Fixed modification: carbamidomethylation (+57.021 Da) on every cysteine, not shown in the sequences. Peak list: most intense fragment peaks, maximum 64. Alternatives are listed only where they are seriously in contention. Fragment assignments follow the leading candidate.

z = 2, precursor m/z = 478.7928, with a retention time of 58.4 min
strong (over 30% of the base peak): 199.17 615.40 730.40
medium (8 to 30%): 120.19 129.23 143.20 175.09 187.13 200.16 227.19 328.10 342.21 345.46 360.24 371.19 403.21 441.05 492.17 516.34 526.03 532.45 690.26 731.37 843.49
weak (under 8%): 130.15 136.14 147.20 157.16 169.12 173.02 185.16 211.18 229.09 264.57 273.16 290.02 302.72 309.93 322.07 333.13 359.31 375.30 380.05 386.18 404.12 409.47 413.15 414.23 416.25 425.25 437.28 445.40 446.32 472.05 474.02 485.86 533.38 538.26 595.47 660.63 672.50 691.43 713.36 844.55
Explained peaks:
175.09	y1
403.21	y3
516.34	y4
615.40	y5
730.40	y6
843.49	y7
227.19	b2
342.21	b3
157.16	y1-H2O
273.16	y2-NH3
386.18	y3-NH3
713.36	y6-NH3
199.17	a2
404.12	y3 iso1
731.37	y6 iso1
844.55	y7 iso1
Putative peptide: IIDVIIDR
P(correct): 0.99
Precursor error: +0.9 ppm
Neutral mass: 955.571 Da

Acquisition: Taxonomy: Methylorubrum extorquens PA1. Proteolytic enzyme: trypsin. Instrument: Orbitrap Fusion (fragmentation by HCD). Fragment tolerance: 0.5 m/z.